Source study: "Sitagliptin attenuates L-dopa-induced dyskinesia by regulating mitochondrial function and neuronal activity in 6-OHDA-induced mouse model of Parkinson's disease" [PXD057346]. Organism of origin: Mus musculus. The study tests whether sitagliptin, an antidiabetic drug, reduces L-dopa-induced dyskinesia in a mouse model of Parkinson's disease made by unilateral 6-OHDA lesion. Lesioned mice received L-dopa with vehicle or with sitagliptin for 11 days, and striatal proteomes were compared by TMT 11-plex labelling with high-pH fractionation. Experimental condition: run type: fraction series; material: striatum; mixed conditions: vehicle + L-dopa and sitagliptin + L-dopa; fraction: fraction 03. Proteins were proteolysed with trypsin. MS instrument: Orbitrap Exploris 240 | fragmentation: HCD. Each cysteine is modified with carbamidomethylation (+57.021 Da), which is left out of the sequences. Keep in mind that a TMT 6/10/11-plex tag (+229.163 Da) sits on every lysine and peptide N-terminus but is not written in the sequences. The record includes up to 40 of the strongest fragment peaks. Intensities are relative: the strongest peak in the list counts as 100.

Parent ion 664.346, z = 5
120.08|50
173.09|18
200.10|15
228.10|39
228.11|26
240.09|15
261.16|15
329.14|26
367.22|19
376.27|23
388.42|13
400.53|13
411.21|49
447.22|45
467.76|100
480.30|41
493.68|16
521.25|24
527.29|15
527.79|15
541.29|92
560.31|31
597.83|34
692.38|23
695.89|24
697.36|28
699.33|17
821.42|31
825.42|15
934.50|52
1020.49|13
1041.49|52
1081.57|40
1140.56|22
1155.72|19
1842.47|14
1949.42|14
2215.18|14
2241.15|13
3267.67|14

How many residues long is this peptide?
27 residues.

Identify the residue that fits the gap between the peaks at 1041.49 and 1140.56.
The interval measures 99.07 and matches valine (V), residue mass 99.07.

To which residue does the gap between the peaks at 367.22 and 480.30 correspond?
A difference of 113.08 is observed; it matches leucine or isoleucine (L/I), residue mass 113.08.

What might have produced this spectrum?
HIPDEIFLLTAEQIAQEVSEQHLSQGR
Estimated confidence: 99%
Alternative assignments: n/a

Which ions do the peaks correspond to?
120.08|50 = immonium F
173.09|18 = internal-TA
200.10|15 = internal-AQ
228.10|39 = ?
228.11|26 = ?
240.09|15 = ?
261.16|15 = internal-IF
329.14|26 = internal-AEQ
367.22|19 = b1
376.27|23 = ?
388.42|13 = ?
400.53|13 = ?
411.21|49 = b5^2
447.22|45 = y4
467.76|100 = b6^2
480.30|41 = b2
493.68|16 = ?
521.25|24 = y9^2
527.29|15 = ?
527.79|15 = ?
541.29|92 = b7^2
560.31|31 = y5
597.83|34 = b8^2
692.38|23 = b4
695.89|24 = b10-H2O^2
697.36|28 = y6
699.33|17 = y12^2
821.42|31 = b5
825.42|15 = y7
934.50|52 = b6
1020.49|13 = ?
1041.49|52 = y9
1081.57|40 = b7
1140.56|22 = y10
1155.72|19 = ?
1842.47|14 = ?
1949.42|14 = ?
2215.18|14 = ?
2241.15|13 = ?
3267.67|14 = ?

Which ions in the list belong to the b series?
b1, b2, b4, b5, b6, b7 and b8.

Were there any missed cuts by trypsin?
No missed cleavages.